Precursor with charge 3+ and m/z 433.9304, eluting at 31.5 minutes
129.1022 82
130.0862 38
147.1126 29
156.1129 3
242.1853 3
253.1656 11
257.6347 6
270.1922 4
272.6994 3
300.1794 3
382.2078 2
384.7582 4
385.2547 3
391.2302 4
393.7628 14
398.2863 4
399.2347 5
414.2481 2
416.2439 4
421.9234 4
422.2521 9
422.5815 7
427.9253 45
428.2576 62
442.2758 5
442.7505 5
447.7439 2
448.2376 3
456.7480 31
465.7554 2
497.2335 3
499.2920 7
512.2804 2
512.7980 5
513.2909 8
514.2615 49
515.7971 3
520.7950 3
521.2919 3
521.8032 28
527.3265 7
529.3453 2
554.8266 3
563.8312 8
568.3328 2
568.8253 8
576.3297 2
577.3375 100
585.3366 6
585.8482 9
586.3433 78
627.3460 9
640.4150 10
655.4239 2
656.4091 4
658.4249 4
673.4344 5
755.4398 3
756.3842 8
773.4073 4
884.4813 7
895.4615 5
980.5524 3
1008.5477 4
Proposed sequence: LREDLERLKK
Confidence in the match: almost certain
Mods: none; Molecular formula: C56H102N18O17; Calculated mass: 1298.7670 Da; Cleavages seen: 8 of 9; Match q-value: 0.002; From protein: Small ribosomal subunit protein uS13 (LOC113493481, A0A2H4WW82); Species: Trichoplusia ni; Observed mass: 1298.769 Da; Order not fixed by the main ion series: L1-R2
Annotated peaks:
y1+: 147.1126
y4++: 272.6994
y5+: 673.4344
y6++: 393.7628
y8++: 515.7971
b2+: 270.1922
b3+: 399.2347
b4+: 514.2615
b4++: 257.6347
b5+: 627.3460
b6+: 756.3842
b7++: 456.7480
b8++: 513.2909
b9++: 577.3375
y1-H2O+: 129.1022
y1-NH3+: 130.0862
y5-H2O+: 655.4239
y5-NH3+: 656.4091
y6-H2O++: 384.7582
y7-H2O++: 442.2758
y9-NH3++: 585.3366
b2-NH3+: 253.1656
b3-NH3+: 382.2078
b4-NH3+: 497.2335
b7-NH3+: 895.4615
b7-H2O++: 447.7439
b7-NH3++: 448.2376
b8-NH3+: 1008.5477
b9-H2O++: 568.3328
b9-NH3++: 568.8253
prec-H2O+++: 427.9253
prec-NH3+++: 428.2576
int LK: 242.1853
int RLK: 398.2863
int ERLK: 527.3265

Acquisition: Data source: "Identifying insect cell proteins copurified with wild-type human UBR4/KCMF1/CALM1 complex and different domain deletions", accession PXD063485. In terms of species, the sample is from Trichoplusia ni. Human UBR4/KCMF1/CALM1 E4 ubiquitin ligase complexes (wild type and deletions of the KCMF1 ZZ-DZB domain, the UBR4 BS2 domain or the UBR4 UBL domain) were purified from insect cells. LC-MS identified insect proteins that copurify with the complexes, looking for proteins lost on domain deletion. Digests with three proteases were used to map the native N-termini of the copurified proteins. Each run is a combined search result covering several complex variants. Sample details: strain: High Five cells; material: purified recombinant human UBR4/KCMF1/CALM1 complex with copurified insect proteins; extract: HisTrap affinity and size-exclusion purification. The protein sample was treated with trypsin for digestion. Instrument: Orbitrap Exploris 480, HCD.